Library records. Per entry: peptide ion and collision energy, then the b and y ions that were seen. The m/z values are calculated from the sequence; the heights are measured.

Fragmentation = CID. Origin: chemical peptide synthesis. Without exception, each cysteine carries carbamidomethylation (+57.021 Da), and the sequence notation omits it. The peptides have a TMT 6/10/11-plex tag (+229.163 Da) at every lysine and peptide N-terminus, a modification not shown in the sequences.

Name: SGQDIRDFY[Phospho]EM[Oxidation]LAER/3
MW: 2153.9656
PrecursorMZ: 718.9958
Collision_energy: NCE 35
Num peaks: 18
375.199 20 y3
443.751 30 b6²⁺
488.283 10 y4
501.264 60 b7²⁺
502.282 30 b3
617.309 759 b4
635.318 20 y5
730.393 50 b5
760.835 140 b10²⁺
769.839 999 y11²⁺
827.353 30 y12²⁺
834.352 20 b11²⁺
890.894 30 b12²⁺
926.413 20 b13²⁺
990.934 50 b14²⁺
1001.521 10 b7
1154.459 30 y8
1269.486 20 y9

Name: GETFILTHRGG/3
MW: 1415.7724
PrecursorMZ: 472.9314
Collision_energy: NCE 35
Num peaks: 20
213.614 80 y4²⁺
264.138 150 y5²⁺
289.162 80 y3
320.680 300 y6²⁺
377.222 160 y7²⁺
416.234 70 b2
426.221 430 y4
450.756 40 y8²⁺
501.280 40 y9²⁺
517.282 180 b3
527.268 999 y5
564.816 40 b8²⁺
565.801 10 y10²⁺
640.353 739 y6
642.867 30 b9²⁺
664.350 999 b4
753.437 70 y7
777.434 629 b5
890.518 80 b6
991.566 20 b7

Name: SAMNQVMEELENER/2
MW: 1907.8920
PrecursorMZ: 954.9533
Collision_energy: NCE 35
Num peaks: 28
304.162 30 y2
317.202 170 b1
388.239 350 b2
418.204 300 y3
519.280 300 b3
547.247 120 y4
574.766 20 y9²⁺
633.323 300 b4
660.331 719 y5
695.817 20 y11²⁺
761.381 909 b5
789.374 629 y6
796.856 30 y13²⁺
860.450 999 b6
918.416 470 y7
991.490 619 b7
1049.457 879 y8
1120.533 769 b8
1148.525 559 y9
1249.575 959 b9
1276.584 360 y10
1362.660 340 b10
1390.627 649 y11
1491.702 569 b11
1521.667 430 y12
1592.704 420 y13
1605.745 110 b12
1734.788 330 b13

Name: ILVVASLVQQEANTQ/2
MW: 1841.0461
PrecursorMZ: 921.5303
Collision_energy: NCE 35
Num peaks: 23
343.254 75 b1
433.204 19 y4
456.338 113 b2
555.407 321 b3
562.247 57 y5
654.475 302 b4
690.305 113 y6
725.512 302 b5
812.544 207 b6
818.364 340 y7
925.628 75 b7
1024.697 999 b8
1030.516 38 y9
1117.548 75 y10
1152.755 396 b9
1188.585 94 y11
1280.814 302 b10
1287.654 94 y12
1386.722 38 y13
1409.857 264 b11
1480.894 283 b12
1499.806 19 y14
1594.937 75 b13

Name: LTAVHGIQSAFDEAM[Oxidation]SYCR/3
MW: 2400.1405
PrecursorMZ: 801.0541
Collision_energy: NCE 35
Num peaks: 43
335.150 48 y2
343.254 95 b1
376.237 666 b5²⁺
402.162 48 y6²⁺
404.748 904 b6²⁺
444.302 95 b2
461.290 380 b7²⁺
498.213 95 y3
515.339 285 b3
524.197 48 y8²⁺
525.319 856 b8²⁺
568.835 333 b9²⁺
585.245 285 y4
604.353 476 b10²⁺
614.407 619 b4
633.250 95 y10²⁺
676.766 48 y11²⁺
677.888 238 b11²⁺
732.280 523 y5
735.401 999 b12²⁺
740.795 238 y12²⁺
751.466 714 b5
808.488 95 b6
825.848 48 y14²⁺
835.441 571 b14²⁺
894.377 143 y15²⁺
908.959 238 b15²⁺
921.572 285 b7
932.360 333 y7
943.912 190 y16²⁺
952.475 238 b16²⁺
979.430 95 y17²⁺
1029.954 143 y18²⁺
1034.006 48 b17²⁺
1047.387 380 y8
1049.630 143 b8
1114.022 476 b18²⁺
1136.662 95 b9
1194.455 380 y9
1265.493 190 y10
1352.525 238 y11
1354.768 95 b11
1480.583 95 y12

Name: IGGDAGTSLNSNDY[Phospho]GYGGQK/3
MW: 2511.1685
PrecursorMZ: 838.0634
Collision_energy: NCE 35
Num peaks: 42
309.692 20 y4²⁺
343.254 60 b1
376.276 539 y1
391.224 70 y5²⁺
400.276 50 b2
419.735 60 y6²⁺
457.297 30 b3
504.334 140 y2
541.250 100 y7²⁺
561.356 350 y3
572.324 150 b4
598.763 170 y8²⁺
618.377 999 y4
643.361 240 b5
655.784 230 y9²⁺
699.300 410 y10²⁺
700.383 170 b6
756.322 380 y11²⁺
781.441 430 y5
801.430 460 b7
812.864 70 y12²⁺
838.462 10 y6
856.380 120 y13²⁺
888.462 170 b8
906.904 40 y14²⁺
935.414 110 y15²⁺
970.933 160 y16²⁺
1001.547 400 b9
1028.447 50 y17²⁺
1056.957 50 y18²⁺
1081.492 100 y7
1085.468 60 y19²⁺
1115.589 390 b10
1196.519 100 y8
1202.621 170 b11
1310.562 30 y9
1316.664 140 b12
1397.594 30 y10
1431.691 40 b13
1511.636 40 y11
1674.721 30 b14
1731.742 20 b15

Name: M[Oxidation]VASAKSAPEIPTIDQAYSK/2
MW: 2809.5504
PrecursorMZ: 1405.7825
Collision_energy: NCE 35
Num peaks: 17
626.371 100 y3
825.467 500 y5
940.494 200 y6
1053.578 100 y7
1062.638 100 b6
1132.631 100 y17²⁺
1149.670 100 b7
1217.683 100 y19²⁺
1220.707 500 b8
1251.678 999 y9
1364.762 699 y10
1446.803 200 b10
1559.887 500 b11
1590.858 999 y12
1661.895 200 y13
1748.927 200 y14
1986.098 400 b15

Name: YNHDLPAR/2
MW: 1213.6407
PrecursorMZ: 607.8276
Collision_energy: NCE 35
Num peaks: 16
175.119 20 y1
343.209 50 y3
380.185 30 b4²⁺
393.234 30 b1
436.727 30 b5²⁺
456.293 979 y4
485.253 20 b6²⁺
507.276 40 b2
520.772 30 b7²⁺
571.320 40 y5
644.335 30 b3
708.379 20 y6
759.362 999 b4
822.422 50 y7
872.446 100 b5
1040.536 50 b7

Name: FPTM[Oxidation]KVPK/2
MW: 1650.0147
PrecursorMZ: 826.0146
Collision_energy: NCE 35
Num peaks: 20
376.276 163 y1
377.239 674 b1
473.328 999 y2
474.291 163 b2
538.849 23 y5²⁺
540.320 35 b5²⁺
572.397 151 y3
575.339 58 b3
589.373 12 y6²⁺
589.854 116 b6²⁺
637.899 801 y7²⁺
638.380 337 b7²⁺
722.374 58 b4
929.655 151 y4
1076.690 23 y5
1079.632 81 b5
1177.738 70 y6
1178.701 569 b6
1274.791 465 y7
1275.754 197 b7

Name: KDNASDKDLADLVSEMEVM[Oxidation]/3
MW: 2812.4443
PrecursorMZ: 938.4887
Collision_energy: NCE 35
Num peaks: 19
351.731 143 b2²⁺
525.205 36 y4
545.301 178 b6²⁺
654.247 214 y5
702.455 143 b2
723.930 36 b7²⁺
741.279 71 y6
781.443 464 b8²⁺
837.985 143 b9²⁺
873.504 321 b10²⁺
920.450 36 y14²⁺
987.559 214 b12²⁺
1037.093 892 b13²⁺
1080.609 107 b14²⁺
1089.594 143 b6
1145.131 500 b15²⁺
1210.651 357 b16²⁺
1275.172 999 b17²⁺
1324.706 428 b18²⁺

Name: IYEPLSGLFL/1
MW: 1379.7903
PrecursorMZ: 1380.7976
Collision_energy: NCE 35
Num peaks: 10
506.318 120 b2
635.360 529 b3
732.413 120 b4
746.445 180 y7
845.497 230 b5
932.529 260 b6
989.551 380 b7
1038.551 50 y9
1102.635 979 b8
1249.703 999 b9

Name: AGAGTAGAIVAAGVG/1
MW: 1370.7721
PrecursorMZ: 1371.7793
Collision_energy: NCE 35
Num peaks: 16
429.266 10 b3
486.287 30 b4
587.335 70 b5
658.372 130 b6
715.394 170 b7
785.452 30 y10
786.431 470 b8
886.499 140 y11
899.515 649 b9
998.583 669 b10
1014.558 220 y13
1069.620 589 b11
1071.579 10 y14
1140.657 509 b12
1197.679 430 b13
1296.747 999 b14

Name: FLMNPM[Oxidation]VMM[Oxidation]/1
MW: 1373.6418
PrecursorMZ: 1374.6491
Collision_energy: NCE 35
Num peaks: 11
490.323 90 b2
621.363 150 b3
640.250 90 y5
735.406 649 b4
754.293 30 y6
832.459 60 b5
885.334 20 y7
979.494 190 b6
998.418 40 y8
1078.563 719 b7
1209.603 999 b8